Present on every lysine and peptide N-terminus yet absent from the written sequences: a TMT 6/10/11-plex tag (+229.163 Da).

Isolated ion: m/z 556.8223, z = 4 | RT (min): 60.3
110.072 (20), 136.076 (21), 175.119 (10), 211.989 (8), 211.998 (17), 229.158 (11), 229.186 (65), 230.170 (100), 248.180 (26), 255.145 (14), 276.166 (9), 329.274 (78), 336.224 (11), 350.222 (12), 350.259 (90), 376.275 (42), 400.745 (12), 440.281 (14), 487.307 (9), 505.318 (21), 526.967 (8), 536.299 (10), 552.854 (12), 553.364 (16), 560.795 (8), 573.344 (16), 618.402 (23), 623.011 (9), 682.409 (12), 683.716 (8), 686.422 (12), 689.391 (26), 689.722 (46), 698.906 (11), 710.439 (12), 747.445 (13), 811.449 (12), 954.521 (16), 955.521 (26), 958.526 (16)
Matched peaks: 376.28 is y1 +K; 505.32 is y2 +E; 618.40 is y3 +L; 747.45 is y4 +E; 552.85 is y5++ +K; 698.91 is y7++ +YE; 229.16 is b2++ +AR; 350.22 is b4++ +IE; 560.80 is b7++ +EYE; 536.30 is b9+++ +KE; 487.31 is y2-H2O; 440.28 is b2-NH3; 553.36 is b3-NH3; 682.41 is b4-NH3; 811.45 is b5-NH3; 136.08 is immonium Y; 230.17 is tag ion
Putative peptide: ARIEEYEKELEK
Conf.: near certain
Mods: only the fixed ones | Calculated mass: 2223.2719 Da | Precursor mass error: -5.3 ppm | Intensity explained: 38% | Protein match: ATP synthase peripheral stalk subunit d (ATP5PD, A0A9L0TAI0) | Protein positions: 148-159 | Neutral mass: 2223.260 Da | Stretches of unproven order: A1-R2, I3-E4, Y6-E7

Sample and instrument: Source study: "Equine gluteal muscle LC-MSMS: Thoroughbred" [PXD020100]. The sample comes from Equus caballus. Sample details: strain: Thoroughbred; material: gluteus medius muscle; mixed groups: 5 RER-susceptible and 5 control horses in one TMT11 multiplex. Protease for the digest: trypsin. The instrument in this experiment was Q Exactive HF.